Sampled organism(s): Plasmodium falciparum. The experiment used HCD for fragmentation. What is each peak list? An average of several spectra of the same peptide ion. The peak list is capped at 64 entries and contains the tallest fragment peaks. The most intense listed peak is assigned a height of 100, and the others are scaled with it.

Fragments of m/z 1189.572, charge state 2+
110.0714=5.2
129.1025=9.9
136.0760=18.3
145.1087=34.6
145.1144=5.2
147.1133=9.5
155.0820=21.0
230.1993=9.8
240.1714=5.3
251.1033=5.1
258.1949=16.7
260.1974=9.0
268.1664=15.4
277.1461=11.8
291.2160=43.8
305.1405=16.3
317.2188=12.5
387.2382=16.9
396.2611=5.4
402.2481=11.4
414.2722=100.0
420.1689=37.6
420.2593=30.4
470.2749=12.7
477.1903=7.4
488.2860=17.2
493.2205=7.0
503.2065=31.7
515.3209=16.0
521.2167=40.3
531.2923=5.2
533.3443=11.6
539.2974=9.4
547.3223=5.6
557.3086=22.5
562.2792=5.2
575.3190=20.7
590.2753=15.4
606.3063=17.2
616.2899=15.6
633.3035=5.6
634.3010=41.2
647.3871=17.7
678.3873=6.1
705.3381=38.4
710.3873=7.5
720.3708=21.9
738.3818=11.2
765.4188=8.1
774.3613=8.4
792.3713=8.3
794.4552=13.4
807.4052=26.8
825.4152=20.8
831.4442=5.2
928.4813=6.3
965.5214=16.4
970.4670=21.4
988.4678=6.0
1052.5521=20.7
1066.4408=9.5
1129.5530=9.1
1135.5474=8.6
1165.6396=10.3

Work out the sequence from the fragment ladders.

Since the precursor at m/z 1189.572 has charge 2+, its neutral mass is 2377.129 Da.

The y-ion series, read from the C-terminus, with a start of 19.018 (water plus a proton):
y1 291.2160: +272.1982 = K(+144.10)
y2 420.2593: +129.0433 = E
y3 533.3443: +113.0850 = L/I
y4 647.3871: +114.0428 = N
y5 794.4552: +147.0681 = F
y7 965.5214: +171.0662 = a gap, perhaps G + N
y8 1052.5521: +87.0307 = S
y9 1165.6396: +113.0875 = L/I
Taking the last y ion from MH+ leaves 1212.50 = a gap, left open

b fragments, read from the N-terminus, starting with one proton (1.007):
b? 305.1405: +304.1332 = a gap, perhaps C + G, after taking off the terminal +144.10
b? 420.1689: +115.0284 = D
b? 521.2167: +101.0478 = T
b? 634.3010: +113.0843 = L/I
b? 705.3381: +71.0371 = A
b? 792.3713: +87.0332 = S
b? 1066.4408: +274.0695 = a gap, left open

Given the precursor mass, the b ion at 1066.4408 and the y ion at 1165.6396 break bonds that are 147.06 apart: F

These singly charged ions give only part of the sequence: [304.1332 Da]DTLAS[274.0695 Da]FLS[171.0662 Da]FNLEK(+144.10). Any L could be I.

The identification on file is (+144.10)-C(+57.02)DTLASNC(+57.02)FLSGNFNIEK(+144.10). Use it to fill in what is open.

(+144.10)-C(+57.02) weighs 304.133, for the gap of 304.1332.
NC(+57.02) weighs 274.074, for the gap of 274.0695.
GN weighs 171.064, for the gap of 171.0662.
Its calculated mass is 2377.129 Da, and the precursor gives 2377.129.

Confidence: confident
Peak identities: 291.2160 = y1+, 634.3010 = b4+, 521.2167 = b3+, 705.3381 = b5+, 420.1689 = b2+, 145.1087 = cleaved tag, 503.2065 = b3-H2O+, 420.2593 = y2+, 1052.5521 = y8+, 647.3871 = y4+, 606.3063 = a4+, 965.5214 = y7+, 305.1405 = b1+, 616.2899 = b4-H2O+, 794.4552 = y5+, 277.1461 = a1+, 533.3443 = y3+, 402.2481 = y2-H2O+, 1165.6396 = y9+, 1066.4408 = b8+, 774.3613 = b6-H2O+, 792.3713 = b6+, 493.2205 = a3+